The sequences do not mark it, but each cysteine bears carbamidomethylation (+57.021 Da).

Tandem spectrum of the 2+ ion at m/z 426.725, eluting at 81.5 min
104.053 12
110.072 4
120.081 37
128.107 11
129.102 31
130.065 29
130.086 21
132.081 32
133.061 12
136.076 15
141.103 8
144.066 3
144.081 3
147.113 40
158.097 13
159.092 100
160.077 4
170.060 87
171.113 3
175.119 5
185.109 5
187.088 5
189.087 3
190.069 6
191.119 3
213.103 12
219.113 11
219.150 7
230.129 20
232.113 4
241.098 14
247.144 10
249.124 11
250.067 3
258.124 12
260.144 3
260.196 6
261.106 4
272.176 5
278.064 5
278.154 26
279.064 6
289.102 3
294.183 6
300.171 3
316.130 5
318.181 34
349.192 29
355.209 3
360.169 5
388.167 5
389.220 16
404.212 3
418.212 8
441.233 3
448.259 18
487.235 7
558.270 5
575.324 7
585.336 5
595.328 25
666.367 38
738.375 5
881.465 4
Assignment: WAFVAMK, probability 0.99
Modifications: none | Explained intensity: 57% | Bonds covered: 6 of 6 | Taxon: Bombyx mori | Neutral mass: 851.435 Da | Residues whose order the peaks leave open: none
Peak annotations: 104.053 (imm M), 120.081 (imm F), 129.102 (y1-H2O), 130.086 (y1-NH3), 147.113 (y1), 159.092 (imm W), 171.113 (internal-VA), 191.119 (internal-AF-CO), 219.113 (internal-AF), 219.150 (internal-FV-CO), 230.129 (a2), 247.144 (internal-FV), 258.124 (b2), 260.144 (y2-H2O), 278.154 (y2), 318.181 (internal-AFV), 349.192 (y3), 389.220 (internal-AFVA), 418.212 (precursor-NH3++), 448.259 (y4), 595.328 (y5), 666.367 (y6)

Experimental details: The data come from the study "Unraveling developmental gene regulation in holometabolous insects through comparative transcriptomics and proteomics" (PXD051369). Sample: Bombyx mori. Experimental condition: material: whole animal; time: pupa, day 3 post-pupation; stage: pupa. Digestion of the proteins employed trypsin. The mass spectrometer used was Orbitrap Exploris 480, with HCD as the fragmentation method.